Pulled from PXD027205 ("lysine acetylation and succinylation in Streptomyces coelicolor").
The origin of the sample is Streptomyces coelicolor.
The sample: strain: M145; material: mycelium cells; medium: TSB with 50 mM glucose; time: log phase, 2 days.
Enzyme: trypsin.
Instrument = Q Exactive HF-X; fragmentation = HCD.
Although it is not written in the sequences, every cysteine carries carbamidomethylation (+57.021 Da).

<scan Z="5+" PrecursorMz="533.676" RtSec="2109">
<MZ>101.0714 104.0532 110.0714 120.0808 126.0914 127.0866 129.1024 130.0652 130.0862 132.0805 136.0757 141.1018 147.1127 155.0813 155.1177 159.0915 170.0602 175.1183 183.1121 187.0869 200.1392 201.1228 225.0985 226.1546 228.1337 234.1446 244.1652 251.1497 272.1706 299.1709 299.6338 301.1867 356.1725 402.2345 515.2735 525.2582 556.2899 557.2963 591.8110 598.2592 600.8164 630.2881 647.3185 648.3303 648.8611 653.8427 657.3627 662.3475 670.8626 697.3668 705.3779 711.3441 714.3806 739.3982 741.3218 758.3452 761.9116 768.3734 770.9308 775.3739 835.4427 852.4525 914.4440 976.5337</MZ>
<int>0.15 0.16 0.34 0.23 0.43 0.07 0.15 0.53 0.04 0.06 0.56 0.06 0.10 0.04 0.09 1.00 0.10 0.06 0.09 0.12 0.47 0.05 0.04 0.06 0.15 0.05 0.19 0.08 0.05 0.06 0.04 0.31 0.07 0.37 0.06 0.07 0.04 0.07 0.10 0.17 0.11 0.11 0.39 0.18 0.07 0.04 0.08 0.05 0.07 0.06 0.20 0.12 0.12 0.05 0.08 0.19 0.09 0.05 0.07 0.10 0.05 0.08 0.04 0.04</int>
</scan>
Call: NLAFHLSGHILHSIYWQNMTGPK
Conf.: 99%
Chemical formula: C123H182N34O31S | Matched intensity: 66% | Bond coverage: 11 of 22 | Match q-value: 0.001 | Protein: Superoxide dismutase (sodF2, Q7AKR0) | Position in protein: 65-87 | Precursor neutral mass: 2663.344 Da | Order not fixed by the main ion series: N1-L2, F4-H12, I14-Y15, N18-M19
Fragment ions: [(101.0714, "imm. Q"), (104.0532, "imm. M"), (110.0714, "imm. H"), (120.0808, "imm. F"), (127.0866, "internal GP-28"), (129.1024, "y1-18"), (130.0862, "y1-17"), (136.0757, "imm. Y"), (147.1127, "y1"), (155.0813, "internal GP"), (159.0915, "imm. W"), (183.1121, "internal LS-18"), (200.1392, "a2"), (201.1228, "internal LS"), (225.0985, "internal HS"), (226.1546, "y2-18"), (228.1337, "b2"), (244.1652, "y2"), (251.1497, "internal HL"), (299.1709, "b3"), (301.1867, "y3"), (356.1725, "internal AFH"), (402.2345, "y4"), (630.2881, "y6-17"), (647.3185, "y6"), (662.3475, "b12-17(2+)"), (670.8626, "b12(2+)"), (705.3779, "b13-18(2+)"), (714.3806, "b13(2+)"), (758.3452, "y7-17"), (761.9116, "b14-18(2+)"), (775.3739, "y7"), (852.4525, "b15(2+)")]